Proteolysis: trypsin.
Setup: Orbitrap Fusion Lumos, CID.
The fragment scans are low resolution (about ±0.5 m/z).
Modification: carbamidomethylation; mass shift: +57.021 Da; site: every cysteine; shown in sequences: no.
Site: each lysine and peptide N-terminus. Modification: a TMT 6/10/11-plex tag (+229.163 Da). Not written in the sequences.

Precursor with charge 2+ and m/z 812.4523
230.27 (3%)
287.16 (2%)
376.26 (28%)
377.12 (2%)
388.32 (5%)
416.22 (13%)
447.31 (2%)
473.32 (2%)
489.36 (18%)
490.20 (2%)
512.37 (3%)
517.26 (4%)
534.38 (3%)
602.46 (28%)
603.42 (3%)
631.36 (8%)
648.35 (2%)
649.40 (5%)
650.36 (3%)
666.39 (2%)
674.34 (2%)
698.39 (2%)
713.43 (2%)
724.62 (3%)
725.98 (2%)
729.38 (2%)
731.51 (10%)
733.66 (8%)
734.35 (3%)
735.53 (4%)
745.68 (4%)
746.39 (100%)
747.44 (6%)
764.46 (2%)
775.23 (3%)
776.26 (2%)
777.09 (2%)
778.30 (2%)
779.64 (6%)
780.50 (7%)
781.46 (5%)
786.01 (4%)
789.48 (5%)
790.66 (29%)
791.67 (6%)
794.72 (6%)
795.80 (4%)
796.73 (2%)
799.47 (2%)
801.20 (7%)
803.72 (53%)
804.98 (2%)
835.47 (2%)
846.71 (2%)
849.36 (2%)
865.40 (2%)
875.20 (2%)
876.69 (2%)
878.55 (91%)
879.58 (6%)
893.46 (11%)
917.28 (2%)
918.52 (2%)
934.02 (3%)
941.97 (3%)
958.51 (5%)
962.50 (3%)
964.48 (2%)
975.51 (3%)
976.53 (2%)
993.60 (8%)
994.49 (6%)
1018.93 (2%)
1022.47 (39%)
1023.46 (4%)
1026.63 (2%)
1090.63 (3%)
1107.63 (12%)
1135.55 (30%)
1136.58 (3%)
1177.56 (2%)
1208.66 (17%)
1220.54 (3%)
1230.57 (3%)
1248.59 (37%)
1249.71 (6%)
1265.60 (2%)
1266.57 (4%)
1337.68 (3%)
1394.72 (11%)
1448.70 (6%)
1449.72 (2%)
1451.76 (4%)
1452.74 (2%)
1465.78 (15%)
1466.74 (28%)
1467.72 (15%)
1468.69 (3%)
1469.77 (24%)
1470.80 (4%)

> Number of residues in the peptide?
Its length is 10 residues.

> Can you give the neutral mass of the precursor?
The expression (m/z − 1.00728) × 2 evaluates to 1622.890 Da.

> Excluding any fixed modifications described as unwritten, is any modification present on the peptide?
No.

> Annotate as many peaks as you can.
b1+ 287.16; y1+ 376.26; y1+ iso1 377.12; a2+ 388.32; b2+ 416.22; y2+ 489.36; y2+ iso1 490.20; b3+ 517.26; y3+ 602.46; b4+ 631.36; y4-H2O+ 713.43; b5-NH3+ 729.38; y4+ 731.51; b5+ 746.39; b5+ iso1 747.44; precursor-H2O++ 803.72; a6+ 865.40; y5+ 878.55; y5+ iso1 879.58; b6+ 893.46; y6-H2O+ 975.51; y6+ 993.60; b7+ 1022.47; b7+ iso1 1023.46; y7-NH3+ 1090.63; y7+ 1107.63; b8+ 1135.55; b8+ iso1 1136.58; y8+ 1208.66; b9-H2O+ 1230.57; b9+ 1248.59; b9+ iso1 1249.71; y9+ 1337.68

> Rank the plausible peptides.
GETNDFELLK - 0.99

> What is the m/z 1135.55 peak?
The ion at m/z 1135.55 is b8+, corresponding to the first 8 residues (GETNDFEL), charge 1+.

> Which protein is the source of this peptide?
Putative RRN3-like protein RRN3P2 (RRN3P2, A6NIE6), residues 66 to 75 (other genes whose proteins hold it: 1).

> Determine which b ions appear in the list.
b1, b2, b3, b4, b5, b6, b7, b8 and b9.

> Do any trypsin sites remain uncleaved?
Zero.